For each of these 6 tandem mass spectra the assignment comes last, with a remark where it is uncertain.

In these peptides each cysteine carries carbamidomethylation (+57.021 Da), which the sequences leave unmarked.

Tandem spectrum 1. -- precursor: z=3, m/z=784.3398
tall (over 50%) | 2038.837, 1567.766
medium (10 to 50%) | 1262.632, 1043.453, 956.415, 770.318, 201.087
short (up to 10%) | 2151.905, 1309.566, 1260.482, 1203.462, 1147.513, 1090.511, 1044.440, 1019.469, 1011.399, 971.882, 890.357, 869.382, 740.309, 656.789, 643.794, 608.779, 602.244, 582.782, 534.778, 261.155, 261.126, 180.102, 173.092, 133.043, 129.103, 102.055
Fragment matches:
y6+	770.318
y7+	869.382
y8+	956.415
y9+	1043.453
y10+	1203.462
y10++	602.244
y11+	1260.482
b2+	261.126
b9+	1019.469
b10+	1090.511
b11+	1147.513
y1-H2O+	129.103
immonium E	102.055
immonium C(cam)	133.043
Putative peptide: LM[Oxidation]GIKSEDEAGCSSVDEESYK via the M+1 peak
Probability: 90%

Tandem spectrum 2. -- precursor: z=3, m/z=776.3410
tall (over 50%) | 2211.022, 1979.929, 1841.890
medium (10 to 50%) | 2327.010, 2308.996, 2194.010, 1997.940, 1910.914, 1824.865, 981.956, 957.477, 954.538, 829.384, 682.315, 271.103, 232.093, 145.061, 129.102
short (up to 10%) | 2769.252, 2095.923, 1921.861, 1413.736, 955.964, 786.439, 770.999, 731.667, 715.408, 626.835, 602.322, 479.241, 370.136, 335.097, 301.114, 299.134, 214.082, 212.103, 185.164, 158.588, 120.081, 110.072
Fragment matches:
y2+	271.103
y6+	682.315
y7+	829.384
y8+	957.477
y8++	479.241
y12+	1413.736
y16+	1841.890
y18+	2095.923
b2+	145.061
b3+	232.093
y16-NH3+	1824.865
y17-H3PO4+	1910.914
y17-H3PO4++	955.964
y18-H3PO4+	1997.940
b3-H2O+	214.082
b4-H2O+	301.114
p+	2327.010
immonium H	110.072
immonium F	120.081
Putative peptide: SGSSS[Phospho]PDSEITELKFPSINHD
Probability: 55%
Runners-up: SGSSSPDS[Phospho]EITELKFPSINHD (20%); SGSSSPDSEIT[Phospho]ELKFPSINHD (10%)
Positional isomers that this scan does not fully resolve.

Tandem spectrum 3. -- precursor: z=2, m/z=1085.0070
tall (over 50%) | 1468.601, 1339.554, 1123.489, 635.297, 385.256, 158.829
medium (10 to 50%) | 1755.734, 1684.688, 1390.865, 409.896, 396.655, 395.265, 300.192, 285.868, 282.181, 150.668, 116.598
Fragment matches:
y3+	385.256
y10+	1123.489
y12+	1339.554
y13+	1468.601
y15+	1684.688
y16+	1755.734
b3+	300.192
b3-H2O+	282.181
b4-H2O+	395.265
Putative peptide: IVSIASEESETDSSCSTPLR via the M+1 peak
Probability: 90%

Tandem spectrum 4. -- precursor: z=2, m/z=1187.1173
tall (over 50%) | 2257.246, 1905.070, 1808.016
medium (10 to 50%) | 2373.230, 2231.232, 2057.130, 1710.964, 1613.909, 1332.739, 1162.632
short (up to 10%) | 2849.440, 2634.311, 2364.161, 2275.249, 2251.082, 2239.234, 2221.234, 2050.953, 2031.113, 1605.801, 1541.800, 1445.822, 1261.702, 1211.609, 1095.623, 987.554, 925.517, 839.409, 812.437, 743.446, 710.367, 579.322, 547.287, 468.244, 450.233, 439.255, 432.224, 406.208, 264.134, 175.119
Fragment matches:
y1+	175.119
y5+	579.322
y6+	710.367
y7+	839.409
y10+	1162.632
y11+	1261.702
y12+	1332.739
y13+	1445.822
y15+	1613.909
y16+	1710.964
y17+	1808.016
y18+	1905.070
b12+	1211.609
y19-H3PO4++	987.554
b5-H3PO4+	468.244
p+	2373.230
Putative peptide: LSTS[Phospho]PPPPAIAVPLLEMGFSLR
Probability: 90%

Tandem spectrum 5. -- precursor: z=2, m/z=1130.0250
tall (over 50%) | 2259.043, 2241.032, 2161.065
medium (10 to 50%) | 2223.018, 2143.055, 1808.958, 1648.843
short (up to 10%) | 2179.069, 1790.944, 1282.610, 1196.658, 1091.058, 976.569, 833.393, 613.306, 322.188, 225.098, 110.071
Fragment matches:
y2+	322.188
y11+	1282.610
y14+	1648.843
p+	2259.043
Putative peptide: ELSNS[Phospho]PLRENSFGSPLEFR
Probability: 40%
Runners-up: ELS[Phospho]NSPLRENSFGSPLEFR (15%)
Positional isomers that this scan does not fully resolve.

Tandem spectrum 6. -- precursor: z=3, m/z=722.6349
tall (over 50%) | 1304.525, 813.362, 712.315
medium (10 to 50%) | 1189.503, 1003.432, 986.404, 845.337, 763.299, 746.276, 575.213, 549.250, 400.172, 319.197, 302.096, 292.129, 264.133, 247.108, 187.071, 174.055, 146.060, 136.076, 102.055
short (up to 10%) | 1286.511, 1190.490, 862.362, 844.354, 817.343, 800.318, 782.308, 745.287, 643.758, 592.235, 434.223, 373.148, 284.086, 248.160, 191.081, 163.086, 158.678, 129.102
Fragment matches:
y2+	248.160
y3+	319.197
y4+	434.223
y5+	549.250
y6+	712.315
y7+	813.362
y8+	1003.432
y10+	1189.503
y11+	1304.525
b2+	292.129
b5+	592.235
b7+	763.299
b8+	862.362
y1-H2O+	129.102
y8-NH3+	986.404
y11-H2O+	1286.511
y11-H2O++	643.758
b5-NH3+	575.213
b7-H2O+	745.287
b7-NH3+	746.276
b8-H2O+	844.354
a2+	264.133
GE internal	187.071
DGE-H2O internal	284.086
DGE internal	302.096
immonium E	102.055
immonium Y	136.076
Putative peptide: QYANDNGVDGEW[Trp->Kynurenin]TYDDATK
Probability: 90%

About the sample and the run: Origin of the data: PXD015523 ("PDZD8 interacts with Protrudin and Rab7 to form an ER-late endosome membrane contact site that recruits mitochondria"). Organism(s): Homo sapiens. The study identifies interaction partners of the ER protein PDZD8 and of Protrudin (ZFYVE27) to characterise an ER–late endosome membrane contact site. Endogenous proteins were immunoprecipitated from crosslinked HCT116 cells with anti-PDZD8 or anti-Protrudin antibodies, or without antibody as control, in three biological replicates each, and analysed by label-free mass spectrometry. Digest: trypsin. Measurements were performed with Q Exactive Plus as the instrument. Charge deconvolution was applied to those fragments whose charge was readable.